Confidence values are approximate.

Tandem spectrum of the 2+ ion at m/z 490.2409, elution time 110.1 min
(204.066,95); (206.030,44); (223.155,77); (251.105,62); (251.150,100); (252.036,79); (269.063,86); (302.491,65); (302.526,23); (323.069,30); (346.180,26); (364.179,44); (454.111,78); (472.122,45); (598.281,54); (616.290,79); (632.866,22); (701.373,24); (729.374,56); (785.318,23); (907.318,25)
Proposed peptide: HLMSFLTM
Assignment confidence: 98%
Close rivals: none close
PTMs: none
Chemical formula: C44H70N10O11S2
Theoretical neutral mass: 978.4667 Da
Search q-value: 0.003
Source protein: Spondin-1 (SPON1, Q9HCB6)
Location: 312-319
Observed mass: 978.467 Da
Cleavage: one end was not made by the enzyme
Order taken from the database: H1-L2, M3-F5, T7-M8
Identified fragments:
- a2, 223.155
- y2, 251.105
- b2, 251.150
- y3-H2O, 346.180
- b3-H2O, 364.179
- b5, 616.290
- b6, 729.374

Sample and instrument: Organism of origin: Homo sapiens. Sample details: method: label-free LC-MS/MS, Q Exactive HF-X. Protein digestion was performed with trypsin. Which fragmentation method? HCD.